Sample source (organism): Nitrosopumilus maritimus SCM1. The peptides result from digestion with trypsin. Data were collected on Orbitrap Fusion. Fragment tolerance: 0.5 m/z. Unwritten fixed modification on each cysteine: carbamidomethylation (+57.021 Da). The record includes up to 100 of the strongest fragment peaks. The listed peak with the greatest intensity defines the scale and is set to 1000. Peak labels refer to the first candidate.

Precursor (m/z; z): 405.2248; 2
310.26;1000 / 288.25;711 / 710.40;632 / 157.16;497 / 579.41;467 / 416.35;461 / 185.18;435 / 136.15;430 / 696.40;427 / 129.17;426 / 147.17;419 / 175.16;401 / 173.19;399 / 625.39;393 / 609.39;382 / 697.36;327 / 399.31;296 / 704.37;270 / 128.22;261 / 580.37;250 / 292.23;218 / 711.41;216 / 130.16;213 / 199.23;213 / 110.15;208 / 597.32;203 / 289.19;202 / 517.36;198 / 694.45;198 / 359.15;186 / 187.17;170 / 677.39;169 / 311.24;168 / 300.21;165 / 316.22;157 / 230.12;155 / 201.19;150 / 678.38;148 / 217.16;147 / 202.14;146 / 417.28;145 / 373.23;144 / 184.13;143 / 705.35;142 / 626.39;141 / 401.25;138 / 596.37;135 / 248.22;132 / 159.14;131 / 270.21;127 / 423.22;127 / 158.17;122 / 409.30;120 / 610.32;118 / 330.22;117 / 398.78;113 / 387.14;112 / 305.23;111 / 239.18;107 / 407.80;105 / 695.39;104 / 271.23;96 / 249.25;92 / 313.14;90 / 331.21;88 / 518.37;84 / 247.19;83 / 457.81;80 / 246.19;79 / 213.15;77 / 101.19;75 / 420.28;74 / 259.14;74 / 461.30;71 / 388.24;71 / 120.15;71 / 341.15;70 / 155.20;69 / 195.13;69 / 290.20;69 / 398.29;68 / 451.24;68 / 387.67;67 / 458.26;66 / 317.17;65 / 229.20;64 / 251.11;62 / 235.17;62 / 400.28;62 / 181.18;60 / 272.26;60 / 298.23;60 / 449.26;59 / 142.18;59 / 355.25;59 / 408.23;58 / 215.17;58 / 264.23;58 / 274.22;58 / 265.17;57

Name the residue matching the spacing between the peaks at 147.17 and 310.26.
The distance between the peaks is 163.09, which fits the residue mass of tyrosine (Y), 163.06.

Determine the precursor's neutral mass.
Applying (m/z − 1.00728) × 2 yields 808.435 Da.

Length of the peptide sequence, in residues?
7 residues in total.

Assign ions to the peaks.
[(147.17, "y1"), (310.26, "y2"), (409.30, "y3"), (625.39, "y5"), (696.40, "y6"), (185.18, "b2"), (272.26, "b3"), (401.25, "b4"), (129.17, "y1-H2O"), (292.23, "y2-H2O"), (157.16, "a2"), (136.15, "immonium Y"), (626.39, "y5 M+1")]

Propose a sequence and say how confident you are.
1. LASEVYK (prob. 95%)

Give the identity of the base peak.
What appears at m/z 310.26 is y2, namely the last 2 residues (YK), charge 1+.